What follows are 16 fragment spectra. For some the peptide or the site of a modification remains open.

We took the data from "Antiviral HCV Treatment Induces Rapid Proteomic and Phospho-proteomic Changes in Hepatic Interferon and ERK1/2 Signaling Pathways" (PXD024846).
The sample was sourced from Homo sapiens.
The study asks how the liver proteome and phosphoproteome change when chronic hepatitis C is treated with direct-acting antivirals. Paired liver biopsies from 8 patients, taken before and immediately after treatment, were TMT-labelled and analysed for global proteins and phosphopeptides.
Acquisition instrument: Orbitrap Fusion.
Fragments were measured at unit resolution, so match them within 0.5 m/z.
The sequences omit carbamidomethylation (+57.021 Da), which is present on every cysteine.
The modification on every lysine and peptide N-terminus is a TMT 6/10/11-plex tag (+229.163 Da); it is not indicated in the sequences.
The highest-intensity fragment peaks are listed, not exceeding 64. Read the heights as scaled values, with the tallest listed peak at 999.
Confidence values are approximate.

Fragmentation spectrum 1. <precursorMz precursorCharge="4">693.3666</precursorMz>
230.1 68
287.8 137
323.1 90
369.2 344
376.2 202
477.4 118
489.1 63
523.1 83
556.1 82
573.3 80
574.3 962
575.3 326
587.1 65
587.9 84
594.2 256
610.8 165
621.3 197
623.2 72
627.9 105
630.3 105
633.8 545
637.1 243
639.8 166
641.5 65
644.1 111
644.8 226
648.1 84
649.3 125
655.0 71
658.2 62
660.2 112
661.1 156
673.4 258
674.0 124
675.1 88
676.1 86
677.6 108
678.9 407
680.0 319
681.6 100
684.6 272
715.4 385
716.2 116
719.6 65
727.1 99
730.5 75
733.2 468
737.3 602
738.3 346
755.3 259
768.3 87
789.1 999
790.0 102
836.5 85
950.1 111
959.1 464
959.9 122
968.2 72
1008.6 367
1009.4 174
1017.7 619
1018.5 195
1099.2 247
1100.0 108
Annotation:
- y1, 376.2
- y2, 477.4
- y3, 574.3
- y3 2+, 287.8
- y4, 737.3
- y4 2+, 369.2
- y5, 836.5
- b6 2+, 523.1
- b8 2+, 630.3
- b10 2+, 715.4
- b11 2+, 789.1
- b15 2+, 968.2
- b16 2+, 1017.7
- b17 2+, 1099.2
- b15-H2O 2+, 959.1
- b16-H2O 2+, 1008.6
- y3 isotope, 575.3
- y4 isotope, 738.3
Proposed peptide: RY(+79.97)SDLTTLVAFPSSSVYPTK - tentative / RYS(+79.97)DLTTLVAFPSSSVYPTK - speculative / RYSDLT(+79.97)TLVAFPSSSVYPTK - speculative / RYSDLTT(+79.97)LVAFPSSSVYPTK - speculative

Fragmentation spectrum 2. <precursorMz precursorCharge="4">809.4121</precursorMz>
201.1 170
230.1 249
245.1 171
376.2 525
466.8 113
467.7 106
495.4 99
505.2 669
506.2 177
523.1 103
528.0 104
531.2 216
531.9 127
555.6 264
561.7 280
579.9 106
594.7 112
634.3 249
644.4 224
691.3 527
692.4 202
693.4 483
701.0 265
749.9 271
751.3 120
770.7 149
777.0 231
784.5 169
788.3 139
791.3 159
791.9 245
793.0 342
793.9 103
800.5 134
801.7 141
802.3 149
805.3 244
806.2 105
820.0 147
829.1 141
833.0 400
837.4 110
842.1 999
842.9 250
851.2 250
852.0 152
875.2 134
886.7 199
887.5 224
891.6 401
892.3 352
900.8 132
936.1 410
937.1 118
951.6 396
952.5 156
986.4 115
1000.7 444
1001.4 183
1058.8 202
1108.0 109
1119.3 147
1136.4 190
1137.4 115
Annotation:
- y1, 376.2
- y2, 505.2
- y3, 634.3
- y4, 691.3
- y5, 805.3
- y6, 892.3
- y8, 1136.4
- b7 2+, 693.4
- b8 2+, 749.9
- b9 2+, 800.5
- b12 2+, 936.1
- b13 2+, 1000.7
- b15 2+, 1108.0
- y5-NH3, 788.3
- b4-H3PO4 2+, 466.8
- b5-H3PO4 2+, 531.2
- b6-H3PO4 2+, 579.9
- b7-H3PO4 2+, 644.4
- b8-H3PO4 2+, 701.0
- b9-H3PO4 2+, 751.3
- b11-H2O 2+, 891.6
- b13-H3PO4 2+, 951.6
- b15-H3PO4 2+, 1058.8
- y4 isotope, 692.4
- y5 isotope, 806.2
- y8 isotope, 1137.4
Proposed peptide: LYKS(+79.97)EPELTTVAEVDESNGEEK - firm
Elemental formula: C129[13C]12H228N28[15N]3O52P
Theoretical neutral mass: 3233.6201 Da
Precursor error: -0.2 ppm
Bonds covered: 13 of 21

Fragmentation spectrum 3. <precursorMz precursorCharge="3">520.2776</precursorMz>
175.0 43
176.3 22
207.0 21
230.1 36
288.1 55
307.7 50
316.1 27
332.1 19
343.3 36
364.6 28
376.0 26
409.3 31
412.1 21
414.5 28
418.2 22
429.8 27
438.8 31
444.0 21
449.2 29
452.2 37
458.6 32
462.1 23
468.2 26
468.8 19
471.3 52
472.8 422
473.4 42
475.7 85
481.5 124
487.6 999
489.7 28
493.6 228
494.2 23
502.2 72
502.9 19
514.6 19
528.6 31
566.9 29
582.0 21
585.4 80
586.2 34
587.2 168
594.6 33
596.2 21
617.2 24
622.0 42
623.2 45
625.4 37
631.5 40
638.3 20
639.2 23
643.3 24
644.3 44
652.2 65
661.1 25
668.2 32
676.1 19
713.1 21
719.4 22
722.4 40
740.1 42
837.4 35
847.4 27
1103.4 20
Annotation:
- y1, 175.0
- y2, 288.1
- y8, 1103.4
- b1, 343.3
- b3, 585.4
- b5, 847.4
- b6 2+, 502.2
- y5-H3PO4 2+, 307.7
- y7-H3PO4 2+, 438.8
- b8-H3PO4 2+, 587.2
- b6-H2O 2+ or b6-NH3 2+, 493.6
- b3 isotope, 586.2
Proposed peptide: LLEFDRTS(+79.97)IR - good / LLEFDRT(+79.97)SIR - speculative
Elemental formula: C63[13C]4H113N17[15N]O22P
Theoretical neutral mass: 1557.8119 Da
Precursor error: -0.6 ppm
Bonds covered: 7 of 9

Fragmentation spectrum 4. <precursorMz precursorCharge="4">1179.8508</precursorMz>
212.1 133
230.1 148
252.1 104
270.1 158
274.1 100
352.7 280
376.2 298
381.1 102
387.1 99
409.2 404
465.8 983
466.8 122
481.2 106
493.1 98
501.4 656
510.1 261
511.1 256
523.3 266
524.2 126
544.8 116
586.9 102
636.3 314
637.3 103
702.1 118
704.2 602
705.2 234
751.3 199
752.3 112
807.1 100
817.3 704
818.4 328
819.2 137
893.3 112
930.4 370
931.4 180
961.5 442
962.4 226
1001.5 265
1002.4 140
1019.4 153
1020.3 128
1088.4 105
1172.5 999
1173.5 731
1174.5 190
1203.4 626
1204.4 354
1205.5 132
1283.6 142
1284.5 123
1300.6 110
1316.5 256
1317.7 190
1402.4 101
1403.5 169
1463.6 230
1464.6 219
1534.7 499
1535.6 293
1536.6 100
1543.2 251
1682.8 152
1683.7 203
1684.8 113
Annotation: none
Proposed peptide: not identified

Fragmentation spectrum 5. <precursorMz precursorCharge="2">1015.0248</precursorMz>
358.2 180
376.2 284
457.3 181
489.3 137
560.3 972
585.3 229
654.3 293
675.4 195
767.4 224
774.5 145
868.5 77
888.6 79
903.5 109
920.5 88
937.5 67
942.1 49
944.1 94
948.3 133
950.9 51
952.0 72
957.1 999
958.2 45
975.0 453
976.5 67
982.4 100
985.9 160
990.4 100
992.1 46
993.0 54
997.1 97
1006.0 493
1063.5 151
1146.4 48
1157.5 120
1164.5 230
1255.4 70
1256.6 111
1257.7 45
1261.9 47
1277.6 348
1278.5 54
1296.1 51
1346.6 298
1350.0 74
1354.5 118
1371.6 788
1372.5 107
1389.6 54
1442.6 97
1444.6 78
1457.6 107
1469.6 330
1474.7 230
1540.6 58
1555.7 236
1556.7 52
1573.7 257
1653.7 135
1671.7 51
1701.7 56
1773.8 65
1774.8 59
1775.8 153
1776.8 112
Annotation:
- y1, 376.2
- y2, 489.3
- y3, 560.3
- y4, 675.4
- y5, 774.5
- y6, 903.5
- y7, 1063.5
- y8, 1164.5
- y9, 1277.6
- y10, 1444.6
- y12, 1671.7
- b1, 358.2
- b2, 457.3
- b3, 585.3
- b8, 1255.4
- b9, 1354.5
- b10, 1469.6
- b11, 1540.6
- b12, 1653.7
- y8-H2O, 1146.4
- y10-H3PO4, 1346.6
- y11-H3PO4, 1474.7
- y12-H3PO4, 1573.7
- b4-H3PO4, 654.3
- b5-H3PO4, 767.4
- b6-H3PO4, 868.5
- b6-H2O, 948.3
- b8-H3PO4, 1157.5
- b9-H3PO4, 1256.6
- b10-H3PO4, 1371.6
- b11-H3PO4, 1442.6
- b12-H3PO4 or y11-NH3, 1555.7
- prec-H2O 2+, 1006.0
- b9-H3PO4 isotope, 1257.7
- y9 isotope, 1278.5
- b10-H3PO4 isotope, 1372.5
Proposed peptide: QVQS(+79.97)LTCEVDALK - firm
Elemental formula: C78[13C]8H148N19[15N]2O30PS
Theoretical neutral mass: 2028.0368 Da
Precursor error: -0.9 ppm
Bonds covered: 12 of 12

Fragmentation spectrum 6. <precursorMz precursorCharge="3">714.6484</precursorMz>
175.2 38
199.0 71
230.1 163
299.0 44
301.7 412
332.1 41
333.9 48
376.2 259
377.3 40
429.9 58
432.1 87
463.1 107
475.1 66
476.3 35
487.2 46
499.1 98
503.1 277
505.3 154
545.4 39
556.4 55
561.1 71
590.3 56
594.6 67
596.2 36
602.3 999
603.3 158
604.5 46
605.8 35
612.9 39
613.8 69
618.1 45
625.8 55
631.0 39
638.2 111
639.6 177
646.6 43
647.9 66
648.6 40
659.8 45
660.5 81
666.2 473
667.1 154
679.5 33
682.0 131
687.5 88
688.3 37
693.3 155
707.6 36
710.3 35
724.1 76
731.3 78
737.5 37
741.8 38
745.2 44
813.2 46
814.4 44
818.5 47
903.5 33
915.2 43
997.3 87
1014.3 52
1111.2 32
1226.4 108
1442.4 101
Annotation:
- y1, 376.2
- y2, 505.3
- y3, 602.3
- y3 2+, 301.7
- y4, 731.3
- y5, 818.5
- b2, 432.1
- b3, 503.1
- b4, 666.2
- b5, 813.2
- y2-H2O, 487.2
- b7-H3PO4, 997.3
- b7-H3PO4 2+, 499.1
- b8-H2O 2+, 596.2
- b9-H3PO4, 1226.4
- b9-H3PO4 2+, 613.8
- b11-H3PO4, 1442.4
- a3, 475.1
- a4, 638.2
- prec-H3PO4 3+, 682.0
- y1 isotope, 377.3
- y3 isotope, 603.3
- b4 isotope, 667.1
Proposed peptide: DSAYFS(+79.97)DNDSEPEK - firm
Elemental formula: C83[13C]8H135N18[15N]2O37P
Theoretical neutral mass: 2140.9244 Da
Precursor error: -0.5 ppm
Bonds covered: 9 of 13

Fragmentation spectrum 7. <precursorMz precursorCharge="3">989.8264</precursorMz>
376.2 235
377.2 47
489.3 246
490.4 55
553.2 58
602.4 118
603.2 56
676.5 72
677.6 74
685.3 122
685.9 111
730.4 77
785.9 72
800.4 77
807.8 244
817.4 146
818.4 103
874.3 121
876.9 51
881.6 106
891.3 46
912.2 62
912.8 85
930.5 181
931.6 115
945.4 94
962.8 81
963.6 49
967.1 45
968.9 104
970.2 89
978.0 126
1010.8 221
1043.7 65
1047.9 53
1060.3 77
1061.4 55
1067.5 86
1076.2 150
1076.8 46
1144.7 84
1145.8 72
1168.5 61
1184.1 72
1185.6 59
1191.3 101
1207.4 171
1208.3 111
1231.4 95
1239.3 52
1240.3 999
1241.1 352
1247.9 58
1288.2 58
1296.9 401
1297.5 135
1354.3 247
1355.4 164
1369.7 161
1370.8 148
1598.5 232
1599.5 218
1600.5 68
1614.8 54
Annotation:
- y1, 376.2
- y2, 489.3
- y3, 602.4
- y4, 730.4
- y5, 817.4
- y6, 930.5
- y7, 1043.7
- y8, 1144.7
- y11, 1369.7
- y11 2+, 685.3
- y13 2+, 807.8
- b5, 874.3
- b7, 1060.3
- b8, 1207.4
- b9, 1354.3
- b11, 1598.5
- b13 2+, 876.9
- b14 2+, 912.8
- b15 2+, 962.8
- b17 2+, 1076.2
- b20 2+, 1240.3
- b21 2+, 1296.9
- y5-NH3, 800.4
- y11-H2O 2+, 676.5
- y15-H2O 2+, 945.4
- b6-H3PO4, 891.3
- b20-H3PO4 2+, 1191.3
- b16-H2O 2+ or b16-NH3 2+, 1010.8
- y1 isotope, 377.2
- y2 isotope, 490.4
- y3 isotope, 603.2
- y6 isotope, 931.6
- b7 isotope, 1061.4
- y8 isotope, 1145.8
- b8 isotope, 1208.3
- b9 isotope, 1355.4
- y11 isotope, 1370.8
- b11 isotope, 1599.5
Proposed peptide: ANS(+79.97)YEDAM(+15.99)M(+15.99)PFPGATIISQLLK - fair / ANSY(+79.97)EDAM(+15.99)M(+15.99)PFPGATIISQLLK - speculative

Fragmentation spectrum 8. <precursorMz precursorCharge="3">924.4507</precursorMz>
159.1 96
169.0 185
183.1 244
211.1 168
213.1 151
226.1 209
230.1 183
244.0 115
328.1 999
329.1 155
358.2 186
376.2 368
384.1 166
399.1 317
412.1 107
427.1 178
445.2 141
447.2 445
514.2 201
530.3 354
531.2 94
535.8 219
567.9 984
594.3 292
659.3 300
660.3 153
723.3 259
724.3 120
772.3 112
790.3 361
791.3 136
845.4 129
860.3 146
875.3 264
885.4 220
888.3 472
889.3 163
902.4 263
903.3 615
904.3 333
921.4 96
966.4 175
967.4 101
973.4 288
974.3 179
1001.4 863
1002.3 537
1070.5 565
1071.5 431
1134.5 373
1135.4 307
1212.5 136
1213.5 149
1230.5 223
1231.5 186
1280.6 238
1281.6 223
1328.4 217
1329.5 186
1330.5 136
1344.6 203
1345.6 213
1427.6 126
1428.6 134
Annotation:
- y1, 376.2
- y2, 447.2
- y3, 594.3
- y4, 723.3
- y6, 966.4
- y8, 1134.5
- y8 2+, 567.9
- y10, 1344.6
- b1, 358.2
- b2, 445.2
- b5, 888.3
- b6, 1001.4
- b8, 1213.5
- b9, 1328.4
- b10, 1427.6
- b14 2+, 903.3
- b2-H2O, 427.1
- b3-H3PO4, 514.2
- b5-H3PO4, 790.3
- b9-H3PO4, 1230.5
- a5, 860.3
- a6, 973.4
- a7, 1070.5
- immonium W, 159.1
- y4 isotope, 724.3
- b5-H3PO4 isotope, 791.3
- b5 isotope, 889.3
- y6 isotope, 967.4
- b6 isotope, 1002.3
- y8 isotope, 1135.4
- b9-H3PO4 isotope, 1231.5
- b9 isotope, 1329.5
- y10 isotope, 1345.6
- b10 isotope, 1428.6
Proposed peptide: QSS(+79.97)FEIPDDVPLPAGWEM(+15.99)AK - fair / QS(+79.97)SFEIPDDVPLPAGWEM(+15.99)AK - speculative

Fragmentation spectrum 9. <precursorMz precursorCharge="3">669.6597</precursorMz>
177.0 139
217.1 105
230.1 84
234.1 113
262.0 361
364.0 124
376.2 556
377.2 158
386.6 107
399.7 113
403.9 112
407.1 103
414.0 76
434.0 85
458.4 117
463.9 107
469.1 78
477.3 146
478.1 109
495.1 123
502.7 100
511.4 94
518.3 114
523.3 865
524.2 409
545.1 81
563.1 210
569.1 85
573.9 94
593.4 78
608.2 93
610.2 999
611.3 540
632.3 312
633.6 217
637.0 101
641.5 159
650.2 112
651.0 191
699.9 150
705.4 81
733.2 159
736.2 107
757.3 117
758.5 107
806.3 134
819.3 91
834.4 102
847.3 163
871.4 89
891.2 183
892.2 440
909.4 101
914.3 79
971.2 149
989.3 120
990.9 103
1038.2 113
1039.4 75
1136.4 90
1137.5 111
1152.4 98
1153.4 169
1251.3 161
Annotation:
- y1, 376.2
- y2, 523.3
- y2 2+, 262.0
- y3, 610.2
- y4, 757.3
- y5, 871.4
- b3, 563.1
- b7, 989.3
- b7 2+, 495.1
- b8, 1136.4
- b8 2+, 569.1
- y3-NH3, 593.4
- b3-H2O, 545.1
- b4-H3PO4, 632.3
- b6-H3PO4, 834.4
- b6-H2O, 914.3
- b10-H3PO4 2+, 650.2
- prec-H3PO4 3+, 637.0
- y2 isotope, 524.2
Proposed peptide: FGES(+79.97)TTGFNFSFK - tentative / FGEST(+79.97)TGFNFSFK - speculative / FGESTT(+79.97)GFNFSFK - speculative

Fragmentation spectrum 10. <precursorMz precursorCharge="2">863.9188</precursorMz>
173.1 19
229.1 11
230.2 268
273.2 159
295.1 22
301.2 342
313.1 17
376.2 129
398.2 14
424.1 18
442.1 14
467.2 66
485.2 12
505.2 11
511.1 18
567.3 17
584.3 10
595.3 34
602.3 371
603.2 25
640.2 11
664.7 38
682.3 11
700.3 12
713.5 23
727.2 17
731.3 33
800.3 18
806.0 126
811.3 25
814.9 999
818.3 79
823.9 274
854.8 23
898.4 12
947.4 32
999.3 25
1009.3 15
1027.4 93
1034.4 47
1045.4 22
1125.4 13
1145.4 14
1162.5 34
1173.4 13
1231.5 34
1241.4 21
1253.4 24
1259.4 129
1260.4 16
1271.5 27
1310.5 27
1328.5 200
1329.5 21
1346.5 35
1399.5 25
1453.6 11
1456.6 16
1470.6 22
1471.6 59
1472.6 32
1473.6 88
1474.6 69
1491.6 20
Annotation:
- y1, 376.2
- y2, 505.2
- y3, 602.3
- y4, 731.3
- y5, 818.3
- y6, 947.4
- y7, 1034.4
- y8, 1162.5
- b1, 301.2
- b2, 398.2
- b8, 1125.4
- y9-H3PO4, 1231.5
- y10-H3PO4, 1328.5
- b3-H3PO4, 467.2
- b4-H3PO4, 595.3
- b5-H3PO4, 682.3
- b6-H3PO4, 811.3
- b7-H3PO4, 898.4
- b8-H3PO4, 1027.4
- b10-H3PO4, 1253.4
- a1, 273.2
- prec-H3PO4 2+, 814.9
- prec-H2O 2+, 854.8
- y3 isotope, 603.2
Proposed peptide: APS(+79.97)QSESEPEK - good
Elemental formula: C64[13C]8H118N15[15N]2O29P
Theoretical neutral mass: 1725.8228 Da
Precursor error: +0.1 ppm
Bonds covered: 10 of 10

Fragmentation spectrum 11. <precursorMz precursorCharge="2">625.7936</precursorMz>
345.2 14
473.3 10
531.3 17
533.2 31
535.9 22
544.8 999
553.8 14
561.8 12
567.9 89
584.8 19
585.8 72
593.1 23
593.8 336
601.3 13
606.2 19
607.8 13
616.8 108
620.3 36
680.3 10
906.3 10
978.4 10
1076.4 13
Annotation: none
Proposed peptide: unidentified

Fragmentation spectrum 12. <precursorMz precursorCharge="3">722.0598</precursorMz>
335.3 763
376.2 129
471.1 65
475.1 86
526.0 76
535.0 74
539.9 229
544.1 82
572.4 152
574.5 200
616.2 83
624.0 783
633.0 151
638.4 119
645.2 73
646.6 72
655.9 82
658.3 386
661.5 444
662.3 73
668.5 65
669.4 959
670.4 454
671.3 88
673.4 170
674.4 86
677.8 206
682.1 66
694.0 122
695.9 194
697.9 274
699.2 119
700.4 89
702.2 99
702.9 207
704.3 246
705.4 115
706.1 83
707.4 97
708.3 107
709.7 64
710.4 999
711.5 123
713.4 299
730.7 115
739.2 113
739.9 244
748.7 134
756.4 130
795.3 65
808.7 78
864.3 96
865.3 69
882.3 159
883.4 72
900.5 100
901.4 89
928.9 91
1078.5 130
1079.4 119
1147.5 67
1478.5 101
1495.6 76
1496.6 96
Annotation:
- y1, 376.2
- y3, 572.4
- y4, 669.4
- y4 2+, 335.3
- y5, 756.4
- y7, 900.5
- y9 2+, 544.1
- b5, 795.3
- b6, 882.3
- b8, 1078.5
- b8 2+, 539.9
- b11 2+, 661.5
- b13, 1495.6
- b13 2+, 748.7
- b6-H2O, 864.3
- b9-H2O, 1147.5
- b10-H2O 2+, 624.0
- b12-H3PO4 2+, 655.9
- b12-H2O 2+, 695.9
- b10 2+ or y11-H2O 2+, 633.0
- y4 isotope, 670.4
- b6-H2O isotope, 865.3
- b6 isotope, 883.4
Proposed peptide: AVS(+79.97)LDSPVSVGSSPPVK - good / AVSLDS(+79.97)PVSVGSSPPVK - speculative
Elemental formula: C87[13C]8H161N20[15N]2O32P
Theoretical neutral mass: 2163.1594 Da
Precursor error: -0.8 ppm
Bonds covered: 9 of 16

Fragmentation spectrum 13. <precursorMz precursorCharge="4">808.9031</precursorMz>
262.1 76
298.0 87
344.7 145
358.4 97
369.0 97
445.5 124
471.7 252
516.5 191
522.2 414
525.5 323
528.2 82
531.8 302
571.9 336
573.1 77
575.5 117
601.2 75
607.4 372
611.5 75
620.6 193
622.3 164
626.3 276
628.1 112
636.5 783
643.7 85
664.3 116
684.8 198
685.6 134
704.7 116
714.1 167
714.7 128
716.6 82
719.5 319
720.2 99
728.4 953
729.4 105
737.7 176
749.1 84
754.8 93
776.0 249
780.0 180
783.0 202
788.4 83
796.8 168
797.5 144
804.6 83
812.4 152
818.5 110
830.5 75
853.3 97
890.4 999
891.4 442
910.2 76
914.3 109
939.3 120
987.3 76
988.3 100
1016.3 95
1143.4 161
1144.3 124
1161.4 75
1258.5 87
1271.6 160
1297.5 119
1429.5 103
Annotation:
- y2, 262.1
- y4, 522.2
- y6, 664.3
- y8, 890.4
- b2, 716.6
- b4 2+, 471.7
- b5 2+, 528.2
- b6 2+, 571.9
- b7 2+, 636.5
- b8 2+, 684.8
- b9 2+, 728.4
- b10 2+, 796.8
- b11 2+, 853.3
- b12 2+, 910.2
- b12 3+, 607.4
- b13 2+, 939.3
- y12-H3PO4, 1258.5
- b7 or b20-H3PO4 2+, 1271.6
- prec-H2O 4+, 804.6
- y8 isotope, 891.4
Proposed peptide: EKPELSEPSHLNGPSS(+79.97)DPEAAFLSR - tentative / EKPELSEPSHLNGPS(+79.97)SDPEAAFLSR - tentative

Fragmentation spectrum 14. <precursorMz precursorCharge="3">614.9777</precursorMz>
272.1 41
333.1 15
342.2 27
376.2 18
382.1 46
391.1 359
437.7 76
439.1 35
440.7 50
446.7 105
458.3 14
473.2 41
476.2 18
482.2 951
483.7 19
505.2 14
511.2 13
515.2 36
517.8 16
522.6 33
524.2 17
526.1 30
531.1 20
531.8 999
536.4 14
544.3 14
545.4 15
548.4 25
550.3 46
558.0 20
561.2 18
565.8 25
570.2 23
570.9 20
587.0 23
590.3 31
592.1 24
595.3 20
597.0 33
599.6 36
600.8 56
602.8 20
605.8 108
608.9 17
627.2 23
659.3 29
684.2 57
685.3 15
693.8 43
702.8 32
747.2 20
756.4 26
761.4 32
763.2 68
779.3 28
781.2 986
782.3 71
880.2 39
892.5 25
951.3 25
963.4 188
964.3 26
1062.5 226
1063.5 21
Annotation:
- y2, 272.1
- y3, 439.1
- y4, 526.1
- y5, 627.2
- y6, 684.2
- y7, 781.2
- y7 2+, 391.1
- y8, 880.2
- y8 2+, 440.7
- y9, 951.3
- b5, 779.3
- b6, 892.5
- b6 2+, 446.7
- b7, 963.4
- b7 2+, 482.2
- b8, 1062.5
- b8 2+, 531.8
- b11 2+, 659.3
- b12 2+, 702.8
- y7-H2O, 763.2
- y7-H3PO4 2+, 342.2
- b5-H2O, 761.4
- y6 isotope, 685.3
- b7 isotope, 964.3
- b8 isotope, 1063.5
Proposed peptide: IDFSSIAVPGTSS(+79.97)PR - good
Elemental formula: C75[13C]4H129N19[15N]O28P
Theoretical neutral mass: 1841.9127 Da
Precursor error: -0.8 ppm
Bonds covered: 9 of 14

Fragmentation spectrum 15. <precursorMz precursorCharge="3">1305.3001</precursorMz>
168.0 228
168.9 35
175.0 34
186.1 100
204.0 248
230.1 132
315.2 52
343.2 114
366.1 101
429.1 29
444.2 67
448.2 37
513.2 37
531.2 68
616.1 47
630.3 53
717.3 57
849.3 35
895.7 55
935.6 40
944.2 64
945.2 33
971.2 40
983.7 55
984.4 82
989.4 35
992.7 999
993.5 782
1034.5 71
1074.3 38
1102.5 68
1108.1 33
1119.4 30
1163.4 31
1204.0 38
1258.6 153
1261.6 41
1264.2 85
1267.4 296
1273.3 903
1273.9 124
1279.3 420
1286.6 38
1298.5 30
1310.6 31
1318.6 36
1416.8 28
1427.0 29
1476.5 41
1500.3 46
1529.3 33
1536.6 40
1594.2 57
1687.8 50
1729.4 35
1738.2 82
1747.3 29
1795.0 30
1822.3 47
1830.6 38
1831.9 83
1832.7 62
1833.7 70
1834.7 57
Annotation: none
Proposed peptide: unassigned

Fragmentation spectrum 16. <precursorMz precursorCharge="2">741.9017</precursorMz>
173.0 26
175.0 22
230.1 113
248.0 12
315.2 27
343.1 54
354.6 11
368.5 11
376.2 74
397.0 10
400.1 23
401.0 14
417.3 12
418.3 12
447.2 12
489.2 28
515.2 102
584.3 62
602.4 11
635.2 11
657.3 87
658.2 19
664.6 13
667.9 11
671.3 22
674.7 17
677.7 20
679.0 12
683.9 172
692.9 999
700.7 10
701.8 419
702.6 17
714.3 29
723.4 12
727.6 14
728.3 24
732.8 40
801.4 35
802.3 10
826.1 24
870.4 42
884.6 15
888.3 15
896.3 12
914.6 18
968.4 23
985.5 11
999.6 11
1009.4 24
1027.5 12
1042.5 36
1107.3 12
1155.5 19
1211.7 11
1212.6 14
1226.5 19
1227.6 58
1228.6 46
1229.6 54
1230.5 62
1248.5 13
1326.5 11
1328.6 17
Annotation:
- y1, 376.2
- y2, 489.2
- y4, 657.3
- y5, 714.3
- y6, 801.4
- y7, 968.4
- b1, 343.1
- b2, 400.1
- b3, 515.2
- b6, 826.1
- y7-H3PO4, 870.4
- y8-H3PO4, 985.5
- y9-H3PO4, 1042.5
- b4-H3PO4, 584.3
- b5-H3PO4, 671.3
- b6-H3PO4, 728.3
- b8-H3PO4, 896.3
- b9-H3PO4, 1009.4
- a1, 315.2
- prec-H3PO4 2+, 692.9
- prec-H2O 2+, 732.8
- y4 isotope, 658.2
- y6 isotope, 802.3
Proposed peptide: LGDS(+79.97)SGPALK - tentative / LGDSS(+79.97)GPALK - speculative